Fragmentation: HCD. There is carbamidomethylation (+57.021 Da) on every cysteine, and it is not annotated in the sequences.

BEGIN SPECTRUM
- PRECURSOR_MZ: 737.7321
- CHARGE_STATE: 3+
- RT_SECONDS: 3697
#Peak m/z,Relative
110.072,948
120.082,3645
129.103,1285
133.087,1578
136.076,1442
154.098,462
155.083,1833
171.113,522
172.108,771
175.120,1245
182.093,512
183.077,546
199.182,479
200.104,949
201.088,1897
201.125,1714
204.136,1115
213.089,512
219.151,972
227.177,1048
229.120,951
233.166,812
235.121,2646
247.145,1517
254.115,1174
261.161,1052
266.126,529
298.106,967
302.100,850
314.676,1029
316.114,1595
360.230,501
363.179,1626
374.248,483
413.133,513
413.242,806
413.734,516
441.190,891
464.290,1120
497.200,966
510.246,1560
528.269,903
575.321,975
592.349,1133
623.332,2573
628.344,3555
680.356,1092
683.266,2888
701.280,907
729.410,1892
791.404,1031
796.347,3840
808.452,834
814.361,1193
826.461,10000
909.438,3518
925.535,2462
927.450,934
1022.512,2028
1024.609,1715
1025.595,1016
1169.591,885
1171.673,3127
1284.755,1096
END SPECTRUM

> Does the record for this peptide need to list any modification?
Nope.

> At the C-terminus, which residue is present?
K, lysine.

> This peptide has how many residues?
20 amino acid residues.

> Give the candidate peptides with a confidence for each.
QAAEDADILIFVVPHQFIGK
Confidence: near certain

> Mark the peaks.
826.46 y7+, 796.35 b8-H2O+, 120.08 F immonium, 909.44 b9-H2O+, 1171.67 y10+, 683.27 b7-H2O+, 235.12 internal PH, 623.33 internal PHQFI, 925.54 y8+, 201.09 internal AE, 729.41 y6+, 1024.61 y9+, 201.13 internal DI-CO, 363.18 internal PHQ, 316.11 internal AED, 510.25 internal PHQF, 247.15 internal FV, 129.10 y1-H2O+, 814.36 b8+, 254.12 b3-NH3+, 592.35 y5+, 464.29 y4+, 204.14 y2+, 1284.76 y11+, 680.36 internal PHQFIG, 261.16 internal IF, 227.18 internal IL, 575.32 y5-NH3+, 219.15 internal FV-CO, 298.11 internal AED-H2O, 497.20 b5-H2O+, 229.12 internal DI, 200.10 b2+, 110.07 H immonium, 927.45 b9+, 701.28 b7+, 1169.59 b11-H2O+, 302.10 internal DAD, 233.17 internal IF-CO, 413.24 internal ADIL, 172.11 a2+, 183.08 b2-NH3+, 266.13 internal HQ, 171.11 internal IG, 413.73 y7++, 182.09 b2-H2O+, 360.23 internal IFV, 374.25 internal LIF, 199.18 internal IL-CO

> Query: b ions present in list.
b2, b7, b8 and b9.

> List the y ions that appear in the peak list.
y2, y4, y5, y6, y7, y8, y9, y10 and y11.